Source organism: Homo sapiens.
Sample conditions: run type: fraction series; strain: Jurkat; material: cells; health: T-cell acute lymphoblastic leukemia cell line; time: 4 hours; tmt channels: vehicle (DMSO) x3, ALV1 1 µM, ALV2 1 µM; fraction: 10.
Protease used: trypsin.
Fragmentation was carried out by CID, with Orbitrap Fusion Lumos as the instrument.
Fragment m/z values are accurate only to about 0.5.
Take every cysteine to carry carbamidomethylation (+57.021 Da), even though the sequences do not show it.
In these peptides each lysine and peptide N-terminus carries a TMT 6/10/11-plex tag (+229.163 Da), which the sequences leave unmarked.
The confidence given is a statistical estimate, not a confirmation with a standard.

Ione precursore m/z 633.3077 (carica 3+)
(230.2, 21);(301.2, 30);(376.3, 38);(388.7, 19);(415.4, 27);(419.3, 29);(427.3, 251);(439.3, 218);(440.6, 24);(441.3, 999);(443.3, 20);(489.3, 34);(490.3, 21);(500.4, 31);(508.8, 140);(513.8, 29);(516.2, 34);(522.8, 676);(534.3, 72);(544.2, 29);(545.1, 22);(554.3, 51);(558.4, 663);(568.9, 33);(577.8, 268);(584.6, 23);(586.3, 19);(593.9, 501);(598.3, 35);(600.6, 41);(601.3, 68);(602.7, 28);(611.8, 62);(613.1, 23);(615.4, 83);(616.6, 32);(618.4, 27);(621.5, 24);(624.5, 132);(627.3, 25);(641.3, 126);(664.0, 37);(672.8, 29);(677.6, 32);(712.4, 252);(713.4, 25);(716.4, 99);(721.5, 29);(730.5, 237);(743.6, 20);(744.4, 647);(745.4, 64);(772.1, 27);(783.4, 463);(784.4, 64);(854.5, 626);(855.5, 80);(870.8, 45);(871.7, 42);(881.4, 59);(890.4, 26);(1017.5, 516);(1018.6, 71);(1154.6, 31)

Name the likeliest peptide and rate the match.
GCSPLHYAAASDTYR
Match confidence: secure, 99%

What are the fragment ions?
439.3 [y3]; 441.3 [b6++]; 522.8 [b7++]; 534.3 [b3]; 554.3 [y4]; 558.4 [b8++]; 577.8 [y10++]; 593.9 [b9++]; 641.3 [y5]; 672.8 [b11++]; 712.4 [y6]; 713.4 [y6 M+1]; 716.4 [a5]; 730.5 [b12++]; 744.4 [b5]; 745.4 [b5 M+1]; 783.4 [y7]; 784.4 [y7 M+1]; 854.5 [y8]; 855.5 [y8 M+1]; 881.4 [b6]; 1017.5 [y9]; 1018.6 [y9 M+1]; 1154.6 [y10]

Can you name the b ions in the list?
b3, b5, b6, b7, b8, b9, b11 and b12.

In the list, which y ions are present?
y3, y4, y5, y6, y7, y8, y9 and y10.

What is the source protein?
Serine/threonine-protein phosphatase 6 regulatory ankyrin repeat subunit C (ANKRD52, Q8NB46), residues 489 to 503.